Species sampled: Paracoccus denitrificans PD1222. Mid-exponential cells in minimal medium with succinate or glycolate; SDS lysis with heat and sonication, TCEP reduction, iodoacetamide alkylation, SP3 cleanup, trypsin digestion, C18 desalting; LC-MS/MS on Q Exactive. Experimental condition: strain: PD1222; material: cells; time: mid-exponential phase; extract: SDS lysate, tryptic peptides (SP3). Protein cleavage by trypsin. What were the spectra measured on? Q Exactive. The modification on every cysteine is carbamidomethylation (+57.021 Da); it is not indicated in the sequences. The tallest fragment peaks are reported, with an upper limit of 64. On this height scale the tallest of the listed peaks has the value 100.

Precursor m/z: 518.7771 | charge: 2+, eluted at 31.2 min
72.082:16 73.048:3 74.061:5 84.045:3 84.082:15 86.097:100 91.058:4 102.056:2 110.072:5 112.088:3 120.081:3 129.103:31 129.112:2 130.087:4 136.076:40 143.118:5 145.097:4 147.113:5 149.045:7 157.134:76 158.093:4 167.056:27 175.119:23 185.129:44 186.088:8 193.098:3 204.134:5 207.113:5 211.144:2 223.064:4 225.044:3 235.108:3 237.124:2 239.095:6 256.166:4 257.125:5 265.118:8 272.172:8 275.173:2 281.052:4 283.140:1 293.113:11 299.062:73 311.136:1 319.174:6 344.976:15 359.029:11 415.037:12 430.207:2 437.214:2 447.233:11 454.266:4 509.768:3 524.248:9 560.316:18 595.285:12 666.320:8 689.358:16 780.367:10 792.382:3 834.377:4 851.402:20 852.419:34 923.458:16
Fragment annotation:
  175.12 y1 +R
  319.17 y3 +SG
  447.23 y4 +Q
  560.32 y5 +L
  689.36 y6 +E
  852.42 y7 +Y
  923.46 y8 +A
  185.13 b2 +IA
  158.09 y1-NH3
  430.21 y4-NH3
  157.13 a2
  509.77 precursor-H2O^2
  207.11 int. AY-CO
  235.11 int. AY
  265.12 int. YE-CO
  293.11 int. YE
  84.05 Imm-E-H2O
  86.10 Imm-L/I
  102.06 Imm-E
  112.09 Imm-R-NH3
  129.11 Imm-R
  136.08 Imm-Y
Peptide call: IAYELQSGR
Confidence in the match: secure, 99%
Modified residues: none
Monoisotopic mass: 1035.5349 Da
Bond coverage: 7 of 8
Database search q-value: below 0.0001
Source protein: Cold-shock DNA-binding protein family (Pden_0954, A1B0M1)
Residues: 48-56
Precursor neutral mass: 1035.540 Da
Order taken from the database: S7-G8